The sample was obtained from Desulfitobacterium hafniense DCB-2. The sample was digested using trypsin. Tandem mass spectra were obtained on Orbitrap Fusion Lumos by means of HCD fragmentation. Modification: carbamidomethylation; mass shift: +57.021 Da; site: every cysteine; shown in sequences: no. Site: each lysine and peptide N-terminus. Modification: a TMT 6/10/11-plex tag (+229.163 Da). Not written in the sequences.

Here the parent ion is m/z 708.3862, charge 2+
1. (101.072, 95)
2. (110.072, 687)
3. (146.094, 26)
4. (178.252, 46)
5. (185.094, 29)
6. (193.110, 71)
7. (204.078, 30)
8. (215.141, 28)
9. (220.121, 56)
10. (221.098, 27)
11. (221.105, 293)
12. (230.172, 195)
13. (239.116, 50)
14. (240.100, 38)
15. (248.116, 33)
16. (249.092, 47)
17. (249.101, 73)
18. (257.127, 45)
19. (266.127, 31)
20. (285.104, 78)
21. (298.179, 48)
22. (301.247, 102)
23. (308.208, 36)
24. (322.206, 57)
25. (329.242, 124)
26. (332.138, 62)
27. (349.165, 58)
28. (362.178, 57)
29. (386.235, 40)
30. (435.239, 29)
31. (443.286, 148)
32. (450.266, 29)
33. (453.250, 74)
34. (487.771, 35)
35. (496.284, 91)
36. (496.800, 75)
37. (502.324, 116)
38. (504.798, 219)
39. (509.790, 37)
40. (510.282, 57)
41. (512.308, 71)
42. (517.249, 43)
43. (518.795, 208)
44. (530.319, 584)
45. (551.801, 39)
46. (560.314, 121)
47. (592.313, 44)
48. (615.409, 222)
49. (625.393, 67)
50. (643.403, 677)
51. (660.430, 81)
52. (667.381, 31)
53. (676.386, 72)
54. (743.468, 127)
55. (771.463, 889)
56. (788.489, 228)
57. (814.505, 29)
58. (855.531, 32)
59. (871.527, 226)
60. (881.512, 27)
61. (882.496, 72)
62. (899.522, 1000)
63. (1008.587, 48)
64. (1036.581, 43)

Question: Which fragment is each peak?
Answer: y4 (517.249); b1 (329.242); b2 (443.286); b3 (530.319); b4 (643.403); b5 (771.463); b6 (899.522); b7 (1036.581); b7++ (518.795); b8++ (592.313); y2-H2O (215.141); y3-H2O (362.178); y4-CH4SO (453.250); b3-H2O (512.308); b4-H2O (625.393); b6-H2O (881.512); b6-NH3 (882.496); b7-H2O++ (509.790); b7-NH3++ (510.282); a1 (301.247); a3 (502.324); a4 (615.409); a5 (743.468); a6 (871.527); a7 (1008.587); parent-CH4SO++ (676.386); int(M[Oxidation]T-CO) (221.098); int(M[Oxidation]T) (249.092); int(QQ) (257.127); int(QH) (266.127); int(HM[Oxidation]) (285.104); Imm-Q (101.072); Imm-H (110.072); tag ion (230.172)

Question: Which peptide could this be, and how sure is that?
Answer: {"VNSIQQHM[Oxidation]TL": 0.99}